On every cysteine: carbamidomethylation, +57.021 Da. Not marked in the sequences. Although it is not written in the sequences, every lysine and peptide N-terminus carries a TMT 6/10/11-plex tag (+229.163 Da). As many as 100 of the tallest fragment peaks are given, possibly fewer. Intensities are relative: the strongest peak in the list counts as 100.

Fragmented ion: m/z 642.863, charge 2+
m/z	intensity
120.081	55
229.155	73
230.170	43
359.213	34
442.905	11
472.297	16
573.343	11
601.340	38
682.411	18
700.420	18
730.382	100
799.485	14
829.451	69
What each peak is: y2 (229.155); whole tag (230.170); b1 (359.213); b2 (472.297); a3 (573.343); b3 (601.340); b4 (730.382); b5 (829.451)
First choice: ELEEVVQPI (confidence 99%)
Formula: C55[13C]4H98N11[15N]O19
Calculated monoisotopic mass: 1283.7176 Da
Share of listed intensity explained: 77%
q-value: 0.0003
Termini: one end was not made by the enzyme

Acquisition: Organism of origin: Danio rerio. Recorded for this sample: material: liver; time: 21 days exposure. The proteins were cleaved with trypsin. Acquired on Q Exactive.